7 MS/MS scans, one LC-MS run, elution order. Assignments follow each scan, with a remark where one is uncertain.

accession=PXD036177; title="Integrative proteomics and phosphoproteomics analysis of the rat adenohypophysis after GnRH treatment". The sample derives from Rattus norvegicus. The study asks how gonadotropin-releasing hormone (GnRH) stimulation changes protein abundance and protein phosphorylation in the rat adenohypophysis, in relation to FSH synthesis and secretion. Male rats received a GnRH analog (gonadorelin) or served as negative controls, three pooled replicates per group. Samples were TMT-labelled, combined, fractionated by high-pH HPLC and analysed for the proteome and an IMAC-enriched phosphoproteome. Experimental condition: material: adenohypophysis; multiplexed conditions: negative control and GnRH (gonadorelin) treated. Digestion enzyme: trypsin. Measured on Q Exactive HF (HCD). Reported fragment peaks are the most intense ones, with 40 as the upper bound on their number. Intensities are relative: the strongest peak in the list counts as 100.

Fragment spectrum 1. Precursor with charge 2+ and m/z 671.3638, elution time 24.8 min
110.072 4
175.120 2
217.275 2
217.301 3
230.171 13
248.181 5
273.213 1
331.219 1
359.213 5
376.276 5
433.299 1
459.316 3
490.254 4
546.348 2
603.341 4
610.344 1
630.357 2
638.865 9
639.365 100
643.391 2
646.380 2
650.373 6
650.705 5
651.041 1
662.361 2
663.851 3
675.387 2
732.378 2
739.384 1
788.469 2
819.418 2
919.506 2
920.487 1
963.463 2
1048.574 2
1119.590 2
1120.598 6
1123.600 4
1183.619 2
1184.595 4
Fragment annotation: 376.276 is y1 | 610.344 is y3 | 739.384 is y4 | 359.213 is b1 | 490.254 is b2 | 603.341 is b3 | 732.378 is b4 | 819.418 is b5 | 459.316 is y2-CH4SO | 546.348 is y3-CH4SO | 675.387 is y4-CH4SO | 788.469 is y5-CH4SO | 331.219 is a1 | 639.365 is precursor-CH4SO++ | 662.361 is precursor-H2O++ | 230.171 is cleaved tag
Interpretation: [+229.1629]-EMIESM[+15.9949]K[+229.1629]
How sure: very likely, 90%
Modified residues: a TMT 6/10/11-plex tag on the N-terminus, oxidation on M6 and a TMT 6/10/11-plex tag on K7 | Formula: C51[13C]8H102N10[15N]2O18S2 | Precursor mass error: +3.3 ppm | Share of listed intensity explained: 67% | Bonds covered: 6 of 6

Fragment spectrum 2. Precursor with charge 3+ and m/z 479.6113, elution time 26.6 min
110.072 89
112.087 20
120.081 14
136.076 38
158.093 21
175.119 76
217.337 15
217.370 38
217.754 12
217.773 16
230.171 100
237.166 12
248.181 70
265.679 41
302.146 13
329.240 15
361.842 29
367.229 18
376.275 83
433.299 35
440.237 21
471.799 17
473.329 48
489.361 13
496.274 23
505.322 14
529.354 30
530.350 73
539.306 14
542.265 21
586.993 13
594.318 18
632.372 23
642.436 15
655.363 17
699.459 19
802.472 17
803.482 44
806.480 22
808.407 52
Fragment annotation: 376.275 is y1 | 433.299 is y2 | 530.350 is y3 | 265.679 is y3++ | 808.407 is b6 | 136.076 is Y immonium | 230.171 is cleaved tag
Interpretation: [+229.1629]-YSPSSGVPGK[+229.1629]
How sure: very likely, 90%
Modified residues: a TMT 6/10/11-plex tag on the N-terminus and a TMT 6/10/11-plex tag on K10 | Formula: C59[13C]8H107N13[15N]2O19 | Precursor mass error: +3.1 ppm | Share of listed intensity explained: 33% | Bonds covered: 4 of 9

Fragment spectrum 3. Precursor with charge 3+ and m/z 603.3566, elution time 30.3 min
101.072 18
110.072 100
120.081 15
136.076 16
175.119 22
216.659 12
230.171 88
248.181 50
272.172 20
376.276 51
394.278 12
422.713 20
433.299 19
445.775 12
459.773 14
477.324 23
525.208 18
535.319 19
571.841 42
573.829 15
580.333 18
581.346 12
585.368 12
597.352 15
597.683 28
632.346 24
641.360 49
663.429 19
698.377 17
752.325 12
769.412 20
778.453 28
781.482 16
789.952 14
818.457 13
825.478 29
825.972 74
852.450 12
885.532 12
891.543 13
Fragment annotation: 376.276 is y1 | 433.299 is y2 | 597.352 is precursor-H2O+++ | 597.683 is precursor-NH3+++ | 230.171 is cleaved tag
Interpretation: [+229.1629]-TNIK[+229.1629]NC[+57.0215]WGK[+229.1629]
How sure: very likely, 90%
Modified residues: a TMT 6/10/11-plex tag on the N-terminus, a TMT 6/10/11-plex tag on K4, carbamidomethylation on C6 and a TMT 6/10/11-plex tag on K9 | Formula: C72[13C]12H137N18[15N]3O20S | Precursor mass error: +5.3 ppm | Share of listed intensity explained: 20% | Bonds covered: 2 of 8

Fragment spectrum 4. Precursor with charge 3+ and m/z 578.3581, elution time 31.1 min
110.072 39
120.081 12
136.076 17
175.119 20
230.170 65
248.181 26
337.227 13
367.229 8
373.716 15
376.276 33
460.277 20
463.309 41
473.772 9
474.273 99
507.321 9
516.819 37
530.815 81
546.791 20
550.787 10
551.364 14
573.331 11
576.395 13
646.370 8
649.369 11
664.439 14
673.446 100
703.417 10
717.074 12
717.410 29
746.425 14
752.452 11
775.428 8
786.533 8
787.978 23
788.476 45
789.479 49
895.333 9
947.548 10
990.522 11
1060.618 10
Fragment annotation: 376.276 is y1 | 463.309 is y2 | 576.395 is y3 | 673.446 is y4 | 337.227 is y4++ | 786.533 is y5 | 947.548 is b4 | 474.273 is b4++ | 1060.618 is b5 | 530.815 is b5++ | 230.170 is cleaved tag
Interpretation: [+229.1629]-AK[+229.1629]C[+57.0215]EIPLSK[+229.1629]
How sure: near certain, 99%
Modified residues: a TMT 6/10/11-plex tag on the N-terminus, a TMT 6/10/11-plex tag on K2, carbamidomethylation on C3 and a TMT 6/10/11-plex tag on K9 | Formula: C69[13C]12H140N15[15N]3O20S | Precursor mass error: -0.1 ppm | Share of listed intensity explained: 47% | Bonds covered: 5 of 8

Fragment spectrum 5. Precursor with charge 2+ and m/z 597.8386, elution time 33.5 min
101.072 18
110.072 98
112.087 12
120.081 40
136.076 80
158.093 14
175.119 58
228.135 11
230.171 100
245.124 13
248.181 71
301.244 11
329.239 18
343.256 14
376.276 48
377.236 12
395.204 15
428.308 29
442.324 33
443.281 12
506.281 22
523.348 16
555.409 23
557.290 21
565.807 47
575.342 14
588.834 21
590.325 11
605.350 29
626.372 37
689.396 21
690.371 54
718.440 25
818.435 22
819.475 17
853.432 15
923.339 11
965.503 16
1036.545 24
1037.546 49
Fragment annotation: 175.119 is y1 | 590.325 is y5 | 689.396 is y6 | 818.435 is y7 | 377.236 is b1 | 506.281 is b2 | 605.350 is b3 | 718.440 is b4 | 819.475 is b5 | 158.093 is y1-NH3 | 245.124 is y2-NH3 | 588.834 is precursor-H2O++ | 112.087 is R-NH3 immonium | 120.081 is F immonium | 230.171 is cleaved tag
Interpretation: [+229.1629]-FEVITNSR
How sure: near certain, 99%
Modified residues: a TMT 6/10/11-plex tag on the N-terminus | Formula: C50[13C]4H88N13[15N]O16 | Precursor mass error: +1.6 ppm | Share of listed intensity explained: 35% | Bonds covered: 6 of 7

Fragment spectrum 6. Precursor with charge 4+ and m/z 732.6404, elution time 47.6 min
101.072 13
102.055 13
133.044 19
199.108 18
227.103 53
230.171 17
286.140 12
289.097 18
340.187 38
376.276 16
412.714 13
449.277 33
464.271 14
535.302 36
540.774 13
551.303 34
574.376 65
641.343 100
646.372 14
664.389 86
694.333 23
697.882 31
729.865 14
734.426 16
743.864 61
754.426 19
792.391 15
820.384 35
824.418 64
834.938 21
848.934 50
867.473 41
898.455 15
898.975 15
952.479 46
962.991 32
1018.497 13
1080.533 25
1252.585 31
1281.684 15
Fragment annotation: 376.276 is y1 | 574.376 is y3 | 820.384 is b6 | 1018.497 is b8 | 792.391 is a6 | 101.072 is Q immonium | 102.055 is E immonium | 133.044 is C(cam) immonium | 230.171 is cleaved tag
Interpretation: [+229.1629]-C[+57.0215]SATGNPTPTLEWIGGPSGQLPTK[+229.1629]
How sure: toss-up, 60%
Lower-ranked matches: something else (toss-up, 40%)

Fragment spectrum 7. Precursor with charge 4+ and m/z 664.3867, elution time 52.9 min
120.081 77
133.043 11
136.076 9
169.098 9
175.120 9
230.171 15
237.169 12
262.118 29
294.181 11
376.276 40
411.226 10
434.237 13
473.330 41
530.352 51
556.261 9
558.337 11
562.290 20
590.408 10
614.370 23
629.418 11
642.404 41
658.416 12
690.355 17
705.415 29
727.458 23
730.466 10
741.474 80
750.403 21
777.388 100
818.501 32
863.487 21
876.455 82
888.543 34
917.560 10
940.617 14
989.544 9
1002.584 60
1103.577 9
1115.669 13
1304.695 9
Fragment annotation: 376.276 is y1 | 473.330 is y2 | 237.169 is y2++ | 530.352 is y3 | 629.418 is y4 | 730.466 is y5 | 940.617 is y7 | 705.415 is b4 | 818.501 is b5 | 917.560 is b6 | 1304.695 is b10 | 411.226 is int(PALE) | 120.081 is F immonium | 230.171 is cleaved tag
Interpretation: [+229.1629]-LFSQLVESGNPALEPLTVGPK[+229.1629]
How sure: near certain, 99%
Modified residues: a TMT 6/10/11-plex tag on the N-terminus and a TMT 6/10/11-plex tag on K21 | Formula: C116[13C]8H202N26[15N]2O35 | Precursor mass error: +3.0 ppm | Share of listed intensity explained: 34% | Bonds covered: 10 of 20